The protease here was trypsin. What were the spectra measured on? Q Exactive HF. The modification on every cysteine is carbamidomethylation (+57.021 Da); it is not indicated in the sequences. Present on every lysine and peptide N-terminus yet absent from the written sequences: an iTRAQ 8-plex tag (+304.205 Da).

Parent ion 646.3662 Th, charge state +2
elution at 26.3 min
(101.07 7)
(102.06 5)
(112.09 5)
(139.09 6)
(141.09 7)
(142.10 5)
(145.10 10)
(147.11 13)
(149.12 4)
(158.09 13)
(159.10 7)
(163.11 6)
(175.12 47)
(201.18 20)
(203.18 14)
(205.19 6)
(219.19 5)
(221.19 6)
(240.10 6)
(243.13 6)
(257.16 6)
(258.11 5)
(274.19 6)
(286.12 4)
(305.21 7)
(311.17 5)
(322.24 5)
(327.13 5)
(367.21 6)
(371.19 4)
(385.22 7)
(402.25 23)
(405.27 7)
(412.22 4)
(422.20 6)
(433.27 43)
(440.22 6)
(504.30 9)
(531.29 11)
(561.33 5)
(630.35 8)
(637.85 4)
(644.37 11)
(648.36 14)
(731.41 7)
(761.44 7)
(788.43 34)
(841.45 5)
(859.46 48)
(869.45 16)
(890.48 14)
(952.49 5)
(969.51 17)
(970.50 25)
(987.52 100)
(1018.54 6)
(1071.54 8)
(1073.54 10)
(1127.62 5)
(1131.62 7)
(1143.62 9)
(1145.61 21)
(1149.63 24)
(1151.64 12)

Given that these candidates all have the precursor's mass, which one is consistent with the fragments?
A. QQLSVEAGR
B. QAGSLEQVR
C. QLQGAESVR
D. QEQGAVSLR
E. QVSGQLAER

Result: B, QAGSLEQVR. Matched b and y fragment ions: 7 for A, 15 for B, 5 for C, 3 for D and 3 for E.

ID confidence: 99%
Ions assigned: y1 = 175.12; y2 = 274.19; y3 = 402.25; y4 = 531.29; y5 = 644.37; y6 = 731.41; y7 = 788.43; y8 = 859.46; b1 = 433.27; b2 = 504.30; b3 = 561.33; b4 = 648.36; b5 = 761.44; b6 = 890.48; b7 = 1018.54; y1-NH3 = 158.09; y2-NH3 = 257.16; y3-NH3 = 385.22; y8-H2O = 841.45; b4-H2O = 630.35; a1 = 405.27; p-NH3++ = 637.85; EQ-H2O internal = 240.10; LE internal = 243.13; EQ internal = 258.11; LEQ internal = 371.19; Q immonium = 101.07; E immonium = 102.06; R-NH3 immonium = 112.09; intact tag = 305.21